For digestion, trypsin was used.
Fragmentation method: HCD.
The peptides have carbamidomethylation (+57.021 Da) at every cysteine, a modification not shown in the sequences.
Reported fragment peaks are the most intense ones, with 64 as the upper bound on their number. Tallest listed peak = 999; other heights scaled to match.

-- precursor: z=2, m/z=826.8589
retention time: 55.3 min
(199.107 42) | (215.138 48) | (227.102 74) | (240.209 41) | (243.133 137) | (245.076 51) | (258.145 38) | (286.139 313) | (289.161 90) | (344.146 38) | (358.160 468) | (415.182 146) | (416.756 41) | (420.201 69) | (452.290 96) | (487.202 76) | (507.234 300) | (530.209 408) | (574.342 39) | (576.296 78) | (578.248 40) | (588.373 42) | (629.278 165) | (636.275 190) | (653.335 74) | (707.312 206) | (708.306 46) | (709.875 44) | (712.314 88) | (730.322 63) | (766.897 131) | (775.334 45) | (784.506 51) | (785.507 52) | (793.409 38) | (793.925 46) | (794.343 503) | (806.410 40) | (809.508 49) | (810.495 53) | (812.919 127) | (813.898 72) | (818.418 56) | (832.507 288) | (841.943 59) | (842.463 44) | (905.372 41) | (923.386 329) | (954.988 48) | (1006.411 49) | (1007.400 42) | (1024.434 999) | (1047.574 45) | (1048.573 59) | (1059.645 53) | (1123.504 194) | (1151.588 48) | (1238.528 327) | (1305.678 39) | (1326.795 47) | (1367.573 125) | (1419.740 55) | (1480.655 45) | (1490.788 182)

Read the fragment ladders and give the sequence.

Precursor: m/z 826.8589; charge: 2+; neutral mass: 1651.703 Da.

y ions: C-terminus first, starting mass water plus a proton (19.018):
y2 289.161: +270.143 = a mass that would fit N + R
y3 420.201: +131.040 = M
y4 507.234: +87.033 = S
y5 636.275: +129.041 = E
y6 707.312: +71.037 = A
y7 794.343: +87.031 = S
y8 923.386: +129.043 = E
y9 1024.434: +101.048 = T
y10 1123.504: +99.070 = V
y11 1238.528: +115.024 = D
y12 1367.573: +129.045 = E
y13 1480.655: +113.082 = L/I
Intact peptide (MH+) less the final y ion: 172.06 = a mass that would fit D + G

b series, read from the N-terminus, beginning at a proton (1.007):
b2 286.139: +285.132 = a mass that would fit E + R, or V + W
b3 415.182: +129.043 = E
b4 530.209: +115.027 = D
b5 629.278: +99.069 = V
b6 730.322: +101.044 = T

Putting the steps together: [172.06]LEDVTESAESM[270.143]. This is not a full sequence. L stands for leucine or isoleucine, which have the same mass.

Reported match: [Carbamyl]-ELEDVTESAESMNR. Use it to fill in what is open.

172.06: [Carbamyl]-E, 172.048 by calculation
270.143: NR, 270.144 by calculation
Whole peptide: calculated 1651.700 Da, measured 1651.703.

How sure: 0.99
Peak assignments: 289.161 (y2), 420.201 (y3), 507.234 (y4), 636.275 (y5), 707.312 (y6), 794.343 (y7), 923.386 (y8), 1024.434 (y9), 1123.504 (y10), 1238.528 (y11), 1367.573 (y12), 1480.655 (y13), 286.139 (b2), 415.182 (b3), 530.209 (b4), 629.278 (b5), 730.322 (b6), 905.372 (y8-H2O), 1007.400 (y9-NH3), 712.314 (b6-H2O), 258.145 (a2), 215.138 (internal LE-CO), 243.133 (internal LE), 245.076 (internal ED), 344.146 (internal EDV), 358.160 (internal LED)